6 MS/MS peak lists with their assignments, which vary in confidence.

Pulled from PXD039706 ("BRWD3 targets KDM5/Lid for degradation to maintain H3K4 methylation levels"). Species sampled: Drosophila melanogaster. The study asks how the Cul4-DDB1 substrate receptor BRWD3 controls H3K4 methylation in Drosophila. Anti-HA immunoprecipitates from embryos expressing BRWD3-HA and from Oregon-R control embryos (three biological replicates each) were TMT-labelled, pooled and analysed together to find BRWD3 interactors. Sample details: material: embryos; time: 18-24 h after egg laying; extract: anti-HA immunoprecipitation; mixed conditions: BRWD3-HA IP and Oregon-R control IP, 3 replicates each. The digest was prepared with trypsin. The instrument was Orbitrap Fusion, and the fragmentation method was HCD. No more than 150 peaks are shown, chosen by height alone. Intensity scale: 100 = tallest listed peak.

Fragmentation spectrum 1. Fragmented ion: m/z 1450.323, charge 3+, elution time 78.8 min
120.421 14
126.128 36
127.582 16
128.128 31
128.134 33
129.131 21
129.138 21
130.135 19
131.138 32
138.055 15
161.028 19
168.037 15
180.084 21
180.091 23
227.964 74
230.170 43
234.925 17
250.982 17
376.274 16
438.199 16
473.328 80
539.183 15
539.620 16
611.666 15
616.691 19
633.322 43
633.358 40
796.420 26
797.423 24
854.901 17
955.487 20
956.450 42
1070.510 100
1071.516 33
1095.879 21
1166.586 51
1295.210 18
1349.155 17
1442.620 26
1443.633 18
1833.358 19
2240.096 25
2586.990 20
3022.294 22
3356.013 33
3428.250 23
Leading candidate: (tmt)-VGC(cam)SPPQDPC(cam)DPNPC(cam)GLNALC(cam)ELDNGNPIC(cam)YC(cam)PK(tmt) isolated at M+2
Reliability: likely
Could also be: (tmt)-VGC(cam)SPPQDPC(cam)DPNPC(cam)GLNALC(cam)ELDN(deam)GNPIC(cam)YC(cam)PK(tmt) isolated at M+1 (long shot)
A deamidated peptide is hard to tell from a heavier isotope of the unmodified one.
Protein match: Dumpy, isoform Q (dpy, M9PB30)
Position in protein: 8727-8760
Precursor neutral mass: 4347.947 Da (M+2 peak)
What each peak is under the best match:
126.13	reporter ion
128.13	reporter ion
128.13	reporter ion
129.13	reporter ion
129.14	reporter ion
130.14	reporter ion
131.14	reporter ion
230.17	cleaved tag
376.27	y(1)
438.20	int(PPQD)
473.33	y(2)
633.32	b(4)
633.36	y(3)
796.42	y(4)
797.42	y(4) iso1
955.49	b(7)
956.45	y(5)
1070.51	b(8)
1071.52	b(8) iso1
1166.59	y(7)
1442.62	b(11)
1443.63	b(11) iso1

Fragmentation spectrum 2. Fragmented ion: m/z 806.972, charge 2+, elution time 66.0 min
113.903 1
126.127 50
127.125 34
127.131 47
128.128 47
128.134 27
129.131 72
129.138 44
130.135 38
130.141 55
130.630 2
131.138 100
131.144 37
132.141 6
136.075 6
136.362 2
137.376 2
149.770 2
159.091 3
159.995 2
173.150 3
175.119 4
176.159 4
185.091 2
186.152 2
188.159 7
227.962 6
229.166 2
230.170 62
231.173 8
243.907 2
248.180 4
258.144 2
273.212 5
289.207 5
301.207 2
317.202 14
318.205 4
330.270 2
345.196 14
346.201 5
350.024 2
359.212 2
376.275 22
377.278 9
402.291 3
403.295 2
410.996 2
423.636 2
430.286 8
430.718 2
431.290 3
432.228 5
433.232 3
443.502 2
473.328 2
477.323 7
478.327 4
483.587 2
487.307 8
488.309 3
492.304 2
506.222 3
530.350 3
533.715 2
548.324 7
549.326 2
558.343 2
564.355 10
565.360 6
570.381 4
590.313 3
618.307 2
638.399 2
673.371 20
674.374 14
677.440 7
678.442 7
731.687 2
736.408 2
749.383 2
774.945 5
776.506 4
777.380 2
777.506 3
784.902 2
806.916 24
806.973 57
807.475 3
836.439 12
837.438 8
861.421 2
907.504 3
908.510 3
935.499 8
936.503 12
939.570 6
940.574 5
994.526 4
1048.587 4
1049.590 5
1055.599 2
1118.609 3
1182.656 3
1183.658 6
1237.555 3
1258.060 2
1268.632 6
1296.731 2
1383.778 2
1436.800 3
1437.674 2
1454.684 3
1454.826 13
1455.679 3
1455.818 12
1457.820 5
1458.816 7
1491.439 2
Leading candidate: (tmt)-SLGADYVLSTK(tmt) isolated at M+1
Reliability: near certain
Molecular formula: C67[13C]8H124N14[15N]2O22
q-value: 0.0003
Precursor neutral mass: 1611.929 Da (M+1 peak)
Order taken from the database: none
What each peak is:
126.13	reporter ion
127.13	reporter ion
127.13	reporter ion
128.13	reporter ion
128.13	reporter ion
129.13	reporter ion
129.14	reporter ion
130.14	reporter ion
130.14	reporter ion
131.14	reporter ion
131.14	reporter ion
132.14	reporter ion iso1
136.08	imm Y
230.17	cleaved tag
231.17	cleaved tag iso1
289.21	a(1)
317.20	b(1)
318.21	b(1) iso1
376.28	y(1)
377.28	y(1) iso1
402.29	a(2)
430.29	b(2)
431.29	b(2) iso1
477.32	y(2)
478.33	y(2) iso1
487.31	b(3)
488.31	b(3) iso1
530.35	a(4)
558.34	b(4)
564.36	y(3)
565.36	y(3) iso1
673.37	b(5)
674.37	b(5) iso1
677.44	y(4)
678.44	y(4) iso1
776.51	y(5)
777.51	y(5) iso1
836.44	b(6)
837.44	b(6) iso1
907.50	a(7)
908.51	a(7) iso1
935.50	b(7)
936.50	b(7) iso1
939.57	y(6)
940.57	y(6) iso1
1048.59	b(8)
1049.59	b(8) iso1
1182.66	y(9)
1183.66	y(9) iso1

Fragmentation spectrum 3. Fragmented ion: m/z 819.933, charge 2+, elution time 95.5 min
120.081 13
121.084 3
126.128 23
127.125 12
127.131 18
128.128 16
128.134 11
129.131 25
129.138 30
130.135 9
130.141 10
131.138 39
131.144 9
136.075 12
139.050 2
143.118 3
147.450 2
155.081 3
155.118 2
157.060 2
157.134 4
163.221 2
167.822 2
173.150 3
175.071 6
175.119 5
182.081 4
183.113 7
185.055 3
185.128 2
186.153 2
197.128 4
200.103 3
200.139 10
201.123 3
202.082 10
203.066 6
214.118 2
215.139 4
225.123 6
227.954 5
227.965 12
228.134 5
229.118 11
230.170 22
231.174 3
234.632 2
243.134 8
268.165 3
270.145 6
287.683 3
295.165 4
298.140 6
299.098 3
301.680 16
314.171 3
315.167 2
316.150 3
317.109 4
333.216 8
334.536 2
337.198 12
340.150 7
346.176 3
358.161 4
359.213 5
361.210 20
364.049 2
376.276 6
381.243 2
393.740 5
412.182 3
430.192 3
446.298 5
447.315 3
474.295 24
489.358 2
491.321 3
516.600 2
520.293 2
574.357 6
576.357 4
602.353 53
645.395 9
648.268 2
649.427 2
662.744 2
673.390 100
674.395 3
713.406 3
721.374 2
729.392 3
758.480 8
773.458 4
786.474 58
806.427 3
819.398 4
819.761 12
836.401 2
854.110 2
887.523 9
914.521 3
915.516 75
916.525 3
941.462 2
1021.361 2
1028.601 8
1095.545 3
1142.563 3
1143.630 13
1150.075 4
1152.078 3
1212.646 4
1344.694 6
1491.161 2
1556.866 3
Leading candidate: (tmt)-MIQALELDSNLY
Reliability: near certain
Molecular formula: C70[13C]4H120N15[15N]O23S
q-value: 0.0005
Precursor neutral mass: 1637.851 Da
Order taken from the database: S9-N10
What each peak is:
126.13	reporter ion
127.13	reporter ion
127.13	reporter ion
128.13	reporter ion
128.13	reporter ion
129.13	reporter ion
129.14	reporter ion
130.14	reporter ion
130.14	reporter ion
131.14	reporter ion
131.14	reporter ion
136.08	imm Y
157.13	int(AL-CO)
175.07	int(DS-CO)
182.08	y(1)
185.06	int(DS-H2O)
185.13	int(AL)
200.10	int(QA)
200.14	int(NL-CO)
201.12	int(LD-CO)
202.08	int(SN)
203.07	int(DS)
215.14	int(LE-CO)
225.12	int(LE-H2O)
228.13	int(NL)
229.12	int(LD)
230.17	cleaved tag
231.17	cleaved tag iso1
243.13	int(LE)
295.17	y(2)
298.14	int(LDS-H2O)
299.10	int(DSN-H2O)
314.17	int(ALE)
315.17	int(SNL)
316.15	int(LDS)
317.11	int(DSN)
333.22	a(1)
340.15	int(ELD-H2O)
358.16	int(ELD)
361.21	b(1)
430.19	int(LDSN)
446.30	a(2)
474.30	b(2)
574.36	a(3)
602.35	b(3)
645.40	a(4)
673.39	b(4)
674.40	b(4) iso1
758.48	a(5)
786.47	b(5)
887.52	a(6)
915.52	b(6)
916.53	b(6) iso1
1028.60	b(7)
1143.63	b(8)
1212.65	b(9)-H2O
1344.69	b(10)

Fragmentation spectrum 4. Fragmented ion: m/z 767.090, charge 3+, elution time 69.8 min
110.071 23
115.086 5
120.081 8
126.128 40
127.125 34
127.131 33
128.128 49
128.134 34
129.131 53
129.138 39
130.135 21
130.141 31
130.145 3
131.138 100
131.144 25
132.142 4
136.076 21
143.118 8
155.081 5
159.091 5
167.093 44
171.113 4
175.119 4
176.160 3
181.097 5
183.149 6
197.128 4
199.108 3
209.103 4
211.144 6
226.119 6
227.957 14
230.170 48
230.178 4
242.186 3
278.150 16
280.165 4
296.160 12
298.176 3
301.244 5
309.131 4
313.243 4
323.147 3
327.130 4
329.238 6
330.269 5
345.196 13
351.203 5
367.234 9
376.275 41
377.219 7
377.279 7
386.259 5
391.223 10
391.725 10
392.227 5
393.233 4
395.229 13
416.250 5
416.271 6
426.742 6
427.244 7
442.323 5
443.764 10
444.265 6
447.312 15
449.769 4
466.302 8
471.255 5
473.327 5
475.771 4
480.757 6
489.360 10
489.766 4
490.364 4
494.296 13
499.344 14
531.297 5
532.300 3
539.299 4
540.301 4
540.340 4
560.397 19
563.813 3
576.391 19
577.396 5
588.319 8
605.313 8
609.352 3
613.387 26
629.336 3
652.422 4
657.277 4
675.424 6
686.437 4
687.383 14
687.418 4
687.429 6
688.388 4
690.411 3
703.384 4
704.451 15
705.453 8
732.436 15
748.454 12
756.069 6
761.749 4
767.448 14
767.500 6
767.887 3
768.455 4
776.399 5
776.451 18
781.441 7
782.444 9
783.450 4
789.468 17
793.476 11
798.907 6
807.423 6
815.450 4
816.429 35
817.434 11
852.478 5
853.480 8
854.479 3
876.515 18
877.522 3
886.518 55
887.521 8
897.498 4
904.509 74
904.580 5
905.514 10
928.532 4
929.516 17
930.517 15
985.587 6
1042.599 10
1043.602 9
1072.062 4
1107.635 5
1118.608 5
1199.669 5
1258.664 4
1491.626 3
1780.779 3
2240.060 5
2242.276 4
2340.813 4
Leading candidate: (tmt)-DVSGVELLMNNH(cam)QSLK(tmt)
Reliability: very likely
Molecular formula: C93[13C]8H169N25[15N]2O31S
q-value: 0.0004
Precursor neutral mass: 2298.248 Da
Order taken from the database: V2-S3
What each peak is:
110.07	imm H
126.13	reporter ion
127.13	reporter ion
127.13	reporter ion
128.13	reporter ion
128.13	reporter ion
129.13	reporter ion
129.14	reporter ion
130.14	reporter ion
130.14	reporter ion
130.15	reporter ion
131.14	reporter ion
131.14	reporter ion
132.14	reporter ion iso1
230.17	cleaved tag
345.20	b(1)
376.28	y(1)
377.28	y(1) iso1
416.27	a(2)
449.77	y(5)++
489.36	y(2)
490.36	y(2) iso1
531.30	b(3)
532.30	b(3) iso1
563.81	y(7)++
576.39	y(3)
577.40	y(3) iso1
588.32	b(4)
629.34	y(8)++
686.44	y(4)-H2O
687.38	b(5)
687.43	y(4)-NH3
688.39	b(5) iso1
704.45	y(4)
705.45	y(4) iso1
816.43	b(6)
817.43	b(6) iso1
929.52	b(7)
930.52	b(7) iso1
1042.60	b(8)
1043.60	b(8) iso1

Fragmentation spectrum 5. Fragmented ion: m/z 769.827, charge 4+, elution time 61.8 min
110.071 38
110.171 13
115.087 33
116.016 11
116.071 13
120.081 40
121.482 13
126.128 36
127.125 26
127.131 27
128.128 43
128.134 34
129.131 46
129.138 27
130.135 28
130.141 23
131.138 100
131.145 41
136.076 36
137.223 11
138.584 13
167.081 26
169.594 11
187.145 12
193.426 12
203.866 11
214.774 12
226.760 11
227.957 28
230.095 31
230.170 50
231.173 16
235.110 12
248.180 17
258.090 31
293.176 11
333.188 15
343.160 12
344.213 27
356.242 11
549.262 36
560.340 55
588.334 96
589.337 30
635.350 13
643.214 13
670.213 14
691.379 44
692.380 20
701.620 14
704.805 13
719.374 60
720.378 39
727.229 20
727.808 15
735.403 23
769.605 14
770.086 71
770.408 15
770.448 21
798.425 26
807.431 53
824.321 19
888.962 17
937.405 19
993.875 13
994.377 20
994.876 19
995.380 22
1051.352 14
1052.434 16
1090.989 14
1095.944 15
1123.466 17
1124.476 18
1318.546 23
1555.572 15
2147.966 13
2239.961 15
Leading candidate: (tmt)-GGPFMPC(cam)IPC(cam)DC(cam)HGHADIC(cam)DSETGR isolated at M+1
Reliability: very likely
Molecular formula: C122[13C]4H192N37[15N]O42S5
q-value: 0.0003
Protein match: Laminin subunit gamma-1 (LanB2, P15215)
Position in protein: 735-759
Precursor neutral mass: 3075.279 Da (M+1 peak)
Order taken from the database: G1-G2, P3-F4, P6-I8, P9-C12, H13-H15, C19-D20, S21-E22, T23-R25
What each peak is:
110.07	imm H
120.08	imm F
126.13	reporter ion
127.13	reporter ion
127.13	reporter ion
128.13	reporter ion
128.13	reporter ion
129.13	reporter ion
129.14	reporter ion
130.14	reporter ion
130.14	reporter ion
131.14	reporter ion
131.15	reporter ion
230.17	cleaved tag
231.17	cleaved tag iso1
333.19	y(3)
344.21	b(2)
549.26	y(5)
560.34	a(4)
588.33	b(4)
589.34	b(4) iso1
691.38	a(5)
692.38	a(5) iso1
719.37	b(5)
720.38	b(5) iso1
727.23	int(PC(cam)DC(cam)HG)
727.81	y(13)++
798.43	b(6)-H2O
824.32	y(7)
937.41	y(8)
993.88	y(17)++
994.38	y(17)++ iso1
994.88	y(17)++ iso2
995.38	y(17)++ iso3
1052.43	y(9)
1123.47	y(10)
1124.48	y(10) iso1

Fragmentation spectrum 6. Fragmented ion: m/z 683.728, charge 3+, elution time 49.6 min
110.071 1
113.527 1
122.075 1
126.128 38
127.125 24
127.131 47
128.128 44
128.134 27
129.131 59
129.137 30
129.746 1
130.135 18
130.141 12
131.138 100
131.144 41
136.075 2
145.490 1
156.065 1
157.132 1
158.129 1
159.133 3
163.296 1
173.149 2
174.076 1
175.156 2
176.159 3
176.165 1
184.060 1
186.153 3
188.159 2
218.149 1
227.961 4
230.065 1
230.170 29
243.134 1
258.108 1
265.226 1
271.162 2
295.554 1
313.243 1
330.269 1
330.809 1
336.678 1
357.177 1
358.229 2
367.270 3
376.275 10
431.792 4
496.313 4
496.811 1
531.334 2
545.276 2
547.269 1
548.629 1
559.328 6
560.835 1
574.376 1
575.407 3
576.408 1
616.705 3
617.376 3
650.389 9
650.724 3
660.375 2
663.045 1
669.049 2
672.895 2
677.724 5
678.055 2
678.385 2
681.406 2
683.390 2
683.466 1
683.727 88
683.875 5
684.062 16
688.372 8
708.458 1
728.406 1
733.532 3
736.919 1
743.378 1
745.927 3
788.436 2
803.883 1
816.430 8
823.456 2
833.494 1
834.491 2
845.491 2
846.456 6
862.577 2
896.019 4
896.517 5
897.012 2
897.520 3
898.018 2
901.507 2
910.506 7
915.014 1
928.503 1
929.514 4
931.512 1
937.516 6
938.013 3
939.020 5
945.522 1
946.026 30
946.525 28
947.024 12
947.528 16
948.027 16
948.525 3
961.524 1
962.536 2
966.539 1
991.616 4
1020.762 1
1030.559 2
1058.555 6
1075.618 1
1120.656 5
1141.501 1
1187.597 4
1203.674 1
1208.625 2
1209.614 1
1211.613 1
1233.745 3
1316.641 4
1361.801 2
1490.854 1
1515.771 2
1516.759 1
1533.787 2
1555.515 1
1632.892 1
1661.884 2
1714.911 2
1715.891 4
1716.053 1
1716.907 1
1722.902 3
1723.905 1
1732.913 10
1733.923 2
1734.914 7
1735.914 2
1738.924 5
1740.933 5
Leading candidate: (tmt)-TK(succ)EQLEEEK(tmt)K(tmt)
Reliability: very likely
Molecular formula: C81[13C]12H156N17[15N]3O30
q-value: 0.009
Precursor neutral mass: 2048.162 Da
Order taken from the database: T1-K2
What each peak is:
126.13	reporter ion
127.13	reporter ion
127.13	reporter ion
128.13	reporter ion
128.13	reporter ion
129.13	reporter ion
129.14	reporter ion
130.14	reporter ion
130.14	reporter ion
131.14	reporter ion
131.14	reporter ion
230.17	cleaved tag
271.16	b(2)-H2O++
367.27	y(2)++
376.28	y(1)
431.79	y(3)++
496.31	y(4)++
496.81	y(4)++ iso1
531.33	a(2)
559.33	b(2)
560.84	y(5)++
617.38	y(6)++
660.38	a(3)
672.90	y(7)-NH3++
677.72	p-H2O+++
678.06	p-H2O+++ iso1
678.39	p-H2O+++ iso2
681.41	y(7)++
683.73	p+++
684.06	p+++ iso1
688.37	b(3)
733.53	y(2)
736.92	y(8)-H2O++
745.93	y(8)++
788.44	a(4)
816.43	b(4)
862.58	y(3)
929.51	b(5)
991.62	y(4)
1030.56	a(6)
1058.56	b(6)
1120.66	y(5)
1187.60	b(7)
1233.75	y(6)
1316.64	b(8)
1361.80	y(7)
1490.85	y(8)